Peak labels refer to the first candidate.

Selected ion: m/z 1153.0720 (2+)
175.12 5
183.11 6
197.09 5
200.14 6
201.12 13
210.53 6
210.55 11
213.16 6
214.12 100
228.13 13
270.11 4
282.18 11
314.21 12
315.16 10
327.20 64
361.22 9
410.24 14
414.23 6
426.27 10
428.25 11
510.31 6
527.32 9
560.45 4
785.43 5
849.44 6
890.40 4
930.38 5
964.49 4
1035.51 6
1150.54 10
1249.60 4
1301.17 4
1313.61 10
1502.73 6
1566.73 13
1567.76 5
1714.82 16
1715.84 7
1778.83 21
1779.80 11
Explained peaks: 175.12 y(1), 361.22 y(3), 1035.51 y(9), 1150.54 y(10), 1313.61 y(11), 1566.73 y(14), 1778.83 y(16), 214.12 b(2), 327.20 b(3), 426.27 b(4), 527.32 b(5), 1249.60 y(11)-CH4SO, 197.09 b(2)-NH3, 183.11 int VT-H2O, 200.14 int NI-CO, 201.12 int VT, 213.16 int IV, 228.13 int NI, 270.11 int PDG, 314.21 int IVT, 428.25 int NIVT
Suggested sequence: VNIVTPDGPVYDADIEM(ox)VSVR
Assignment confidence: high, 99%
Chemical formula: C100H161N25O35S; Error: -0.6 ppm; Explained intensity: 71%; Bonds covered: 10 of 20; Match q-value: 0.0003; Protein match: ATP synthase epsilon chain (atpC, P37812); Taxon: Bacillus subtilis; Precursor neutral mass: 2304.129 Da; Residues whose order the peaks leave open: V1-N2, P6-D7, G8-V10, A13-V18, S19-V20

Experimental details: The sample originates from Bacillus subtilis subsp. subtilis str. 168. Recorded for this sample: strain: 168. Peptides were produced with trypsin as the protease. The spectra were recorded on Q Exactive.